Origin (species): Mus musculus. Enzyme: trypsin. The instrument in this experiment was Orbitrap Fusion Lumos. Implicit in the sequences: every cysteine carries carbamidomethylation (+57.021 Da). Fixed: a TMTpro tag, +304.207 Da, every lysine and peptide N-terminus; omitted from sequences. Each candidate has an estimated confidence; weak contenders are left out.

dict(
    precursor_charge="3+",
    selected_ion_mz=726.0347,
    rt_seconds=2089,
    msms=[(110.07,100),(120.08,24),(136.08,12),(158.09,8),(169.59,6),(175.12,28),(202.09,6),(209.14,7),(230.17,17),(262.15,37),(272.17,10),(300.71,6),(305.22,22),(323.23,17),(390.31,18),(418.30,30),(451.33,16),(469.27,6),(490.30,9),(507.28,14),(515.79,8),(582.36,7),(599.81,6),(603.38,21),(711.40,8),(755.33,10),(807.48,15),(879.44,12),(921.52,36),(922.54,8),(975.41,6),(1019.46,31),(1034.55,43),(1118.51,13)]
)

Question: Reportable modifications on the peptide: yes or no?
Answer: None to report.

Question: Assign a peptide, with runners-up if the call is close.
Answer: AGGLFGNHVTYYQSDSR
Est. probability: 99%
Close rivals: none

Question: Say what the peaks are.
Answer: 110.07 = imm(H), 120.08 = imm(F), 136.08 = imm(Y), 158.09 = y1-NH3, 175.12 = y1, 262.15 = y2, 305.22 = tag ion, 490.30 = b3, 603.38 = b4, 755.33 = y6, 807.48 = b6, 921.52 = b7, 1019.46 = y8, 1118.51 = y9

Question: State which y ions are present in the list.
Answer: y1, y2, y6, y8 and y9.

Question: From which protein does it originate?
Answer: Voltage-dependent L-type calcium channel subunit alpha-1C (Cacna1c, Q01815), residues 1699 to 1715.

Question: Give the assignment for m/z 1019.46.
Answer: The annotation at m/z 1019.46 is y8, which stands for the last 8 residues (TYYQSDSR), charge 1+.